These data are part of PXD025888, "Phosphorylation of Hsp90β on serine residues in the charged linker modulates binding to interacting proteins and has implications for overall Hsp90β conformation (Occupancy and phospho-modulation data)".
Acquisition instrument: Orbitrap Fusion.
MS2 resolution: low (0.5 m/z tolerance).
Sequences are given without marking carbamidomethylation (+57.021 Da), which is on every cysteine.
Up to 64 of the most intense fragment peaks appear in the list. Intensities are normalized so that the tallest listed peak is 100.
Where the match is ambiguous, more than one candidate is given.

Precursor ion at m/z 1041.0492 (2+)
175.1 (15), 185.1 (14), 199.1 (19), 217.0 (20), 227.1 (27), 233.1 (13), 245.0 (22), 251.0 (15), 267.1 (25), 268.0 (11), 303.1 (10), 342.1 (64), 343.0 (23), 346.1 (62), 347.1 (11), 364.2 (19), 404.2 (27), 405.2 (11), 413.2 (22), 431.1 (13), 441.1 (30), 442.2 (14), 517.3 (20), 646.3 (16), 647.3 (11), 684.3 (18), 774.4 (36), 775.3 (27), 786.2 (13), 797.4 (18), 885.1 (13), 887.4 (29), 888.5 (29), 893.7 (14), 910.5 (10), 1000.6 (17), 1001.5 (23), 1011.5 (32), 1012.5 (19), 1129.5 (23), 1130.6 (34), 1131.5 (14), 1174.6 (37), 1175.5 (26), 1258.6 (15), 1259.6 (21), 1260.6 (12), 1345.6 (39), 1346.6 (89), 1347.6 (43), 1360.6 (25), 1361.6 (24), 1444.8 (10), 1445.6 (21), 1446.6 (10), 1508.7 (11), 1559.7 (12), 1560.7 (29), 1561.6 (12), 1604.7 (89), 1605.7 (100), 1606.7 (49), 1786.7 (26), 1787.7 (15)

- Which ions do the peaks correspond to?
  m/z 185.1: y(1)
m/z 684.3: y(5)
m/z 797.4: y(6)
m/z 910.5: y(7)
m/z 1011.5: y(8)
m/z 1174.6: y(9)
m/z 1360.6: y(10)
m/z 1604.7: y(12)
m/z 251.0: b(2)
m/z 364.2: b(3)
m/z 1560.7: b(12)
m/z 233.1: b(2)-18
m/z 346.1: b(3)-18
m/z 1012.5: y(8) iso1
m/z 1175.5: y(9) iso1
m/z 1361.6: y(10) iso1
m/z 1561.6: b(12) iso1
m/z 1605.7: y(12) iso1

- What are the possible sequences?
  YSLLPFWYTLLYQAHR[Label:13C(6)15N(4)]
Confidence: 0.99

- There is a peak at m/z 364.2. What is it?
  m/z 364.2 corresponds to b(3), i.e. the first 3 residues (YSL), charge 1+.